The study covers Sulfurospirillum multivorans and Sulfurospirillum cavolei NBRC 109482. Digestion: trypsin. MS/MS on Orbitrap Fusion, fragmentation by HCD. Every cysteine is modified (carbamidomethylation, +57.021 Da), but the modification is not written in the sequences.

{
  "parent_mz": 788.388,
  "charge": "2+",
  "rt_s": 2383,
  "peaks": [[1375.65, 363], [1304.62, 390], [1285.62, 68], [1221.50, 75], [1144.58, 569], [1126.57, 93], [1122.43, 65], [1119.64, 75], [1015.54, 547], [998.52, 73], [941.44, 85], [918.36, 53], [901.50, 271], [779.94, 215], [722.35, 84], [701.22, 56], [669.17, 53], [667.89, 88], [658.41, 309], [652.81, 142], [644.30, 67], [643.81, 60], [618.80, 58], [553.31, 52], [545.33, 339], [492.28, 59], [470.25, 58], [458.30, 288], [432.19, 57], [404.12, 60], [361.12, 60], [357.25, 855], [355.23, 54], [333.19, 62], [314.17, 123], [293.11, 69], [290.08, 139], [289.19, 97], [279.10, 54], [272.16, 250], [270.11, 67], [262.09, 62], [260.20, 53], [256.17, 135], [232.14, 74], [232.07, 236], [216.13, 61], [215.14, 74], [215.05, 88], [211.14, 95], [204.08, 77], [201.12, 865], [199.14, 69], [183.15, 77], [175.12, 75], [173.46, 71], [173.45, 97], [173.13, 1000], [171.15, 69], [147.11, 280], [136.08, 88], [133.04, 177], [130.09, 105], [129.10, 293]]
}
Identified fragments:
ion	m/z
y1 +K	147.11
y2 +I	260.20
y3 +P	357.25
y4 +T	458.30
y5 +S	545.33
y6 +L	658.41
y8 +NE	901.50
y9 +N	1015.54
y10 +E	1144.58
y11 +C	1304.62
y11 2+	652.81
y12 +A	1375.65
b2 +SL	201.12
b3 +A	272.16
b4 +C	432.19
b8	918.36
y1-H2O	129.10
y1-NH3	130.09
y9-NH3	998.52
y10-H2O	1126.57
y11-H2O 2+	643.81
y11-NH3 2+	644.30
a2	173.13
int. PI-CO	183.15
int. AC-CO	204.08
int. PI	211.14
int. AC	232.07
int. CE-CO	262.09
int. CE	290.08
int. ACE	361.12
int. CEN	404.12
Imm-C(cam)	133.04
First choice: SLACENNELSTPIK
Match confidence: 99%
Other candidates: none in contention
Modified residues: only the fixed ones
Monoisotopic mass: 1574.7610 Da
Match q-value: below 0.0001
Source protein: Trk system potassium uptake protein TrkA (trkA, A0AA86DXK3)
Position in protein: 214-227
Neutral mass: 1574.761 Da
Order not fixed by the main ion series: S1-L2, N7-E8